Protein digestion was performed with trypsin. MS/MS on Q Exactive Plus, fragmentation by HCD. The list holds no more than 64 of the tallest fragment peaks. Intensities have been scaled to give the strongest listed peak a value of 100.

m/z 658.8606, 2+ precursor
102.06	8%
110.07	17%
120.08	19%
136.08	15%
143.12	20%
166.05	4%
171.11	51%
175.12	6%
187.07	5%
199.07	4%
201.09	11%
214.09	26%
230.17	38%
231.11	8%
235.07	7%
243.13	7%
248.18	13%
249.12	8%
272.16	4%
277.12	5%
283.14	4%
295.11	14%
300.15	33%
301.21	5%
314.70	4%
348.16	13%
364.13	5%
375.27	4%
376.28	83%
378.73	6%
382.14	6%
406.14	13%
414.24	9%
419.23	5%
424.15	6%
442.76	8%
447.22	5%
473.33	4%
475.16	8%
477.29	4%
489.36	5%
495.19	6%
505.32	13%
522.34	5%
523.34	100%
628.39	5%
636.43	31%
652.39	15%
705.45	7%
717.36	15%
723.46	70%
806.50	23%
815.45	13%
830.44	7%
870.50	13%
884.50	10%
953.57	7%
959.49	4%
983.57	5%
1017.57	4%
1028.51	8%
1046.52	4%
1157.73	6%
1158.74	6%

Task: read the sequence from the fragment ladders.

The precursor, m/z 658.8606 with charge state 2+, has neutral mass 1315.707 Da.

The y series is read from the C-terminus and starts from water plus a proton (19.018):
y1 376.28: +357.26 = K(+229.16)
y2 523.34: +147.06 = F
y3 636.43: +113.09 = L/I
y4 723.46: +87.03 = S
y5 870.50: +147.04 = M(+15.99)
y6 1017.57: +147.07 = F
End of the y ladder to MH+: 299.14 = tentatively L/I + W, order unknown

b ions in order from the N-terminus, measured from a proton (1.007):
b2 171.11: +170.10 = tentatively A + V, or G + L/I, order unknown
b3 300.15: +129.04 = E
b4 447.22: +147.07 = F

Putting the steps together: <170.10>EFM(+15.99)SLFK(+229.16). This is not a full sequence. L is written for L/I.

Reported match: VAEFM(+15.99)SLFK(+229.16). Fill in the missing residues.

170.10: VA, 170.106 by calculation
Whole peptide: calculated 1315.705 Da, measured 1315.707.

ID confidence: secure
Identified fragments: 102.06 [imm. E]; 120.08 [imm. F]; 143.12 [a2]; 171.11 [b2]; 201.09 [internal-AE]; 230.17 [cleaved tag]; 235.07 [internal-M(+15.99)S]; 249.12 [internal-EF-CO]; 272.16 [a3]; 277.12 [internal-EF]; 295.11 [internal-FM(+15.99)]; 300.15 [b3]; 348.16 [internal-AEF]; 364.13 [internal-FM(+15.99)S-H2O]; 376.28 [y1]; 382.14 [internal-FM(+15.99)S]; 406.14 [internal-EFM(+15.99)-H2O]; 419.23 [a4]; 424.15 [internal-EFM(+15.99)]; 447.22 [b4]; 495.19 [internal-AEFM(+15.99)]; 523.34 [y2]; 636.43 [y3]; 705.45 [y4-H2O]; 723.46 [y4]; 806.50 [y5-CH4SO]; 870.50 [y5]; 953.57 [y6-CH4SO]; 1017.57 [y6]